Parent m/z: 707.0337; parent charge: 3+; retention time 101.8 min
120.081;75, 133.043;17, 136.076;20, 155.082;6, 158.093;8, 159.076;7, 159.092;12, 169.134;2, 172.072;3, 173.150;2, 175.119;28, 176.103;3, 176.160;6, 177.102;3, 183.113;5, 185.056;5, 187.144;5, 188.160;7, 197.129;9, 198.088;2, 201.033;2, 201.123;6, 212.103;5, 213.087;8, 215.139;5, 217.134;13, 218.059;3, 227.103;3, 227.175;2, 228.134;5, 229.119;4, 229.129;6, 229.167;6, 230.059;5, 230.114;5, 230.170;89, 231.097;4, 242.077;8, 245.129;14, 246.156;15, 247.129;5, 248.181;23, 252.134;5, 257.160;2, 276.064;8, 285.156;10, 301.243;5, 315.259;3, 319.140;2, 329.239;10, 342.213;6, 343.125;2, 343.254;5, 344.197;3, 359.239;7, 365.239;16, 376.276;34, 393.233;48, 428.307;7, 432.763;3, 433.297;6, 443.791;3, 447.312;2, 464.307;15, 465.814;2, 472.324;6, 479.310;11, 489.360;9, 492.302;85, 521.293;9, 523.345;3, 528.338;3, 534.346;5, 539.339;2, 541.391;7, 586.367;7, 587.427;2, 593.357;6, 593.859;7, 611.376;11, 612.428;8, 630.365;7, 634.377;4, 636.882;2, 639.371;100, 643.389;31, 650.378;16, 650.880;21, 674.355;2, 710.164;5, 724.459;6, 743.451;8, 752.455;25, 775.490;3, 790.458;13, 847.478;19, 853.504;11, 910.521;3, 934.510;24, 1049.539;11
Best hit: (+229.16)-YVFITGC(+57.02)DSGFGNLLAR (very strong, 99%)
Modified residues: a TMT 6/10/11-plex tag on the N-terminus and carbamidomethylation on C7 | Theoretical neutral mass: 2118.0771 Da | Precursor error: +1.0 ppm | Backbone bonds with an ion: 16 of 16 | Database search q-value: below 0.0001 | Measured neutral mass: 2118.079 Da
Marked peaks: 120.081 is F immonium, 133.043 is C(cam) immonium, 136.076 is Y immonium, 158.093 is y1-NH3+, 159.076 is int. TG, 172.072 is int. GN, 175.119 is y1+, 187.144 is int. IT-CO, 197.129 is int. IT-H2O, 215.139 is int. IT, 218.059 is int. GC(+57.02), 227.175 is int. LL, 228.134 is int. NL, 229.129 is y2-NH3+, 230.170 is whole tag, 246.156 is y2+, 276.064 is int. C(+57.02)D, 285.156 is int. GNL, 319.140 is int. FGN, 342.213 is y3-NH3+, 359.239 is y3+, 365.239 is a1+, 393.233 is b1+, 464.307 is a2+, 472.324 is y4+, 492.302 is b2+, 586.367 is y5+, 611.376 is a3+, 639.371 is b3+, 643.389 is y6+, 724.459 is a4+, 752.455 is b4+, 790.458 is y7+, 847.478 is y8+, 853.504 is b5+, 910.521 is b6+, 934.510 is y9+, 1049.539 is y10+

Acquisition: Sample organism: Mus musculus. Recorded for this sample: material: liver. Proteolytic enzyme: trypsin. Which instrument? Q Exactive HF.